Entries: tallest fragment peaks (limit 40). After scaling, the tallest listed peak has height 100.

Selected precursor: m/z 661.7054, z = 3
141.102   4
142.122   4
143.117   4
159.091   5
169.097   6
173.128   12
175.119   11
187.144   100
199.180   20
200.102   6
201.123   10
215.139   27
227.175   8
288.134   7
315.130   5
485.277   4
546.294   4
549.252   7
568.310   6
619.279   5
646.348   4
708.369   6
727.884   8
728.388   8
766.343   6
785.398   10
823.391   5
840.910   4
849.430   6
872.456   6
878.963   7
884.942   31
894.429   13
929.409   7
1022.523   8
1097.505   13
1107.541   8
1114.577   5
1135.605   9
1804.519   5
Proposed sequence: LITWLNKELNENQLVR, very likely
Mods: none
Chemical formula: C89H147N25O26
Calculated mass: 1982.0949 Da
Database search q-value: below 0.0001
Organism: Homo sapiens
Measured neutral mass: 1982.094 Da
Fragment annotation: 159.091 -> imm W | 175.119 -> y1 | 199.180 -> a2 | 227.175 -> b2 | 872.456 -> y7 | 878.963 -> y14(2+) | 1114.577 -> y9
Looks chimeric with: TIAQDYGVLKADEGISFR/3 at m/z 661.67, with 215.139 -> b2 | 708.369 -> y6 | 823.391 -> y7 | 894.429 -> y8 | 1022.523 -> y9 | 1135.605 -> y10

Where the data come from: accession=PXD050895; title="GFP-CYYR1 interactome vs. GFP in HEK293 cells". This sample is of Homo sapiens origin. Conditions of this sample: strain: HEK293; material: cell lysate; extract: GFP-Trap affinity pull-down. Proteolytic enzyme: trypsin. The spectra come from Q Exactive HF-X, and fragmentation was by HCD.